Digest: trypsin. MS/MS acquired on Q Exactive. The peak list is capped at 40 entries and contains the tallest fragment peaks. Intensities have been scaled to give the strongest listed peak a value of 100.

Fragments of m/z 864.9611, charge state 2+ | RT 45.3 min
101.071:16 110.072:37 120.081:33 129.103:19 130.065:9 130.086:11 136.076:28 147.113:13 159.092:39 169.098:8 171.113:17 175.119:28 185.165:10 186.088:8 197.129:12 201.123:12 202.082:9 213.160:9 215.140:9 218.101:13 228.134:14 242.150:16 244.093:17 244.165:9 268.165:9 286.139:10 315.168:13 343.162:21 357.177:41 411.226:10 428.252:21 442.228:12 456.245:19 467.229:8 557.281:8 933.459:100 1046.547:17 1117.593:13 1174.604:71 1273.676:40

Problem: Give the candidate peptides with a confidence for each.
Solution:
1. LGADVVGAIPHFEFTR, near certain

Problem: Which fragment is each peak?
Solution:
| m/z | ion |
|---|---|
| 110.072 | H immonium |
| 120.081 | F immonium |
| 171.113 | b2+ |
| 175.119 | y1+ |
| 228.134 | int(VGA) |
| 242.150 | b3+ |
| 244.093 | int(GAD) |
| 286.139 | int(ADV) |
| 343.162 | int(GADV) |
| 357.177 | b4+ |
| 428.252 | a5+ |
| 456.245 | b5+ |
| 933.459 | y7+ |
| 1046.547 | y8+ |
| 1117.593 | y9+ |
| 1174.604 | y10+ |
| 1273.676 | y11+ |

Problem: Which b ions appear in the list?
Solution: b2, b3, b4 and b5.

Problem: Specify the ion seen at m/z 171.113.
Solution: The annotation at m/z 171.113 is b2+, which stands for the first 2 residues (LG), charge 1+.

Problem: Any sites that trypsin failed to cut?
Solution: It has none.